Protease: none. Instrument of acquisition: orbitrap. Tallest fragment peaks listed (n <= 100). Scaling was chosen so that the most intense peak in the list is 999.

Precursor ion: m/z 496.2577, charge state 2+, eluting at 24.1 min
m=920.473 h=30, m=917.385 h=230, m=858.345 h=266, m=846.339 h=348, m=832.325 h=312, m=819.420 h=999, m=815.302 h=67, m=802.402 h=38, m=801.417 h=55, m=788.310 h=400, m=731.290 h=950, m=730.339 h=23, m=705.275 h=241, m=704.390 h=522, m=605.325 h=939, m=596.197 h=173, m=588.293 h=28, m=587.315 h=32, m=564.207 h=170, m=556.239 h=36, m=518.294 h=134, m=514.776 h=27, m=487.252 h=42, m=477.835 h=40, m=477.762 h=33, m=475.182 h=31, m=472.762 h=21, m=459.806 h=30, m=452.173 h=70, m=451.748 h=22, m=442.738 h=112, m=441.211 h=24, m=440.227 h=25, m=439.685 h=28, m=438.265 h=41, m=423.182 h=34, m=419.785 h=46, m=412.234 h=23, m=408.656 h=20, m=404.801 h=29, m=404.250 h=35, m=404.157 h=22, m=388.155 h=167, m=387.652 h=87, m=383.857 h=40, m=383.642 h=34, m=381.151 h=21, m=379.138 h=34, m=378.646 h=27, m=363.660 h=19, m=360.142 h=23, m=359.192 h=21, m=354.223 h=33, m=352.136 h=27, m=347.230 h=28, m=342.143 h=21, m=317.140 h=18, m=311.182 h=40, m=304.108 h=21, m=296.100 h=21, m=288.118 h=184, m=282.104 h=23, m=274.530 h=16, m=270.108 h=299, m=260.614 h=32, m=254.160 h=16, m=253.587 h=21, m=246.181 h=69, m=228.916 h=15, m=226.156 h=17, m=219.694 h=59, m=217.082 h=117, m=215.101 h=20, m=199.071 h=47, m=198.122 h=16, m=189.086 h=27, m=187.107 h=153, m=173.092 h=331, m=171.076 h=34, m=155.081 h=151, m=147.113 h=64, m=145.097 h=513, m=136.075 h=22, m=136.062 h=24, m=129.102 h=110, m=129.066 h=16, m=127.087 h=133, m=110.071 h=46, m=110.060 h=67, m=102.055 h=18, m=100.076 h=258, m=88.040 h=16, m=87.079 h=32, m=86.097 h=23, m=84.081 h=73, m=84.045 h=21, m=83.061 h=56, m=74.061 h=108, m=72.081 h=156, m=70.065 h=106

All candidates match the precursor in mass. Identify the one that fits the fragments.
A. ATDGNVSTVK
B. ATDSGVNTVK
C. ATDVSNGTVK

Selected: C, ATDVSNGTVK. Count of matched b and y ions: 8 for A, 8 for B and 11 for C.

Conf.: near certain
Fragment matches: 147.113 y1, 246.181 y2, 347.230 y3, 404.250 y4, 518.294 y5, 605.325 y6, 704.390 y7, 819.420 y8, 920.473 y9, 173.092 b2, 288.118 b3, 129.102 y1-H2O, 587.315 y6-H2O, 588.293 y6-NH3, 801.417 y8-H2O, 155.081 b2-H2O, 270.108 b3-H2O, 145.097 a2, 487.252 parent-H2O++, 187.107 VS internal, 189.086 TD-CO internal, 199.071 TD-H2O internal, 215.101 DV internal, 217.082 TD internal, 72.081 immonium V, 74.061 immonium T, 84.081 immonium K-NH3, 88.040 immonium D